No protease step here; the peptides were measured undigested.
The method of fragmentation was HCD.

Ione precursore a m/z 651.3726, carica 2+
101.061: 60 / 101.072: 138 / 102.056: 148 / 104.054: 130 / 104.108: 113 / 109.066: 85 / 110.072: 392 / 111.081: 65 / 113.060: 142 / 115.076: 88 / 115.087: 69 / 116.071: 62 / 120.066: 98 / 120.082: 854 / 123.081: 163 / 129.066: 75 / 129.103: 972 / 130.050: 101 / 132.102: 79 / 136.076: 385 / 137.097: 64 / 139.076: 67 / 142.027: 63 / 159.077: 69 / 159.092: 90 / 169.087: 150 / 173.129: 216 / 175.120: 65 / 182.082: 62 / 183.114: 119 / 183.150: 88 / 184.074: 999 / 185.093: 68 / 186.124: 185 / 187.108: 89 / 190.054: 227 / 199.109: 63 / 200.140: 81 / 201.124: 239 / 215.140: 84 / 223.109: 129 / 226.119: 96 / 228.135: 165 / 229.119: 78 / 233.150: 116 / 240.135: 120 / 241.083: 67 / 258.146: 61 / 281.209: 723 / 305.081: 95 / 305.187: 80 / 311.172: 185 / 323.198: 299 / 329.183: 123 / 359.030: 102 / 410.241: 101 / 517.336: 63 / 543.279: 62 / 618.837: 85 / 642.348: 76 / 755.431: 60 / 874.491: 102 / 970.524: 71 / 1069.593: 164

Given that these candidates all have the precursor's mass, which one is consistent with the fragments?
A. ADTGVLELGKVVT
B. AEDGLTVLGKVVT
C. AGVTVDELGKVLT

C

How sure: confident
Ion assignments:
* 120.066 = y1
* 233.150 = y2
* 517.336 = y5
* 874.491 = y8
* 129.066 = b2
* 228.135 = b3
* 329.183 = b4
* 543.279 = b6
* 970.524 = b10
* 1069.593 = b11
* 102.056 = y1-H2O
* 215.140 = y2-H2O
* 311.172 = b4-H2O
* 410.241 = b5-H2O
* 101.072 = a2
* 200.140 = a3